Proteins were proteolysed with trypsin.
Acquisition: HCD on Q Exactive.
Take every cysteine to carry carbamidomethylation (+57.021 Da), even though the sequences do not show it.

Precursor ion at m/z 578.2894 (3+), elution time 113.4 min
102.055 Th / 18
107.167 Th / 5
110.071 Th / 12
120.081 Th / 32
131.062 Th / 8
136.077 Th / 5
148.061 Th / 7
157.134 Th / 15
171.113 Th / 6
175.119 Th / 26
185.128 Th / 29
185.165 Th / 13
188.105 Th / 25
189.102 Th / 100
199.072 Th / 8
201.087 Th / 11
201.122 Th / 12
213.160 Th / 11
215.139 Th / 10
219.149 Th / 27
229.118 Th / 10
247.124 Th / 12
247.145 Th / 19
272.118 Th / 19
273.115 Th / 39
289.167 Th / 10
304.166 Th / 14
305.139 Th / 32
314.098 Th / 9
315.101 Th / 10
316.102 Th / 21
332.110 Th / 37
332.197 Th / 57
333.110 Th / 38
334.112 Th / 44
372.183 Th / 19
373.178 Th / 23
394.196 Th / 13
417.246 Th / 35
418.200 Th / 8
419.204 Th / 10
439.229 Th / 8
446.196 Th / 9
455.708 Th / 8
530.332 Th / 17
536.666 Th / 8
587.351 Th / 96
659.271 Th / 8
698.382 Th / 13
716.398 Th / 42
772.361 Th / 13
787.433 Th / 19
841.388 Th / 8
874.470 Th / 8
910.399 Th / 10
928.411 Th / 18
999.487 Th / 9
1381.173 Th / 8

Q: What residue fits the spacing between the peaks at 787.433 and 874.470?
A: A gap of 87.037 fits serine (S), residue mass 87.032.

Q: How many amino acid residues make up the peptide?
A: The peptide has 16 residues.

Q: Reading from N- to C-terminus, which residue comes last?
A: Arginine (R)

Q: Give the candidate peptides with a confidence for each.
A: ITSHFGESSAEGLLER
Estimated probability: 99%
Other contenders: n/a

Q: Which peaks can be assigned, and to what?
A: 175.119 (y1) | 304.166 (y2) | 417.246 (y3) | 530.332 (y4) | 587.351 (y5) | 716.398 (y6) | 787.433 (y7) | 874.470 (y8) | 215.139 (b2) | 439.229 (b4) | 772.361 (b7) | 698.382 (y6-H2O) | 841.388 (b8-H2O) | 928.411 (b9-H2O) | 102.055 (imm E) | 110.071 (imm H) | 120.081 (imm F)

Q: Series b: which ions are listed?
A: b2, b4 and b7.

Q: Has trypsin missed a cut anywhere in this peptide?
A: There are none.

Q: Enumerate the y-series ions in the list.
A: y1, y2, y3, y4, y5, y6, y7 and y8.

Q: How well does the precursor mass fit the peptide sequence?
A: The calculated m/z equals 578.2882; accordingly, the error equals +2.1 ppm.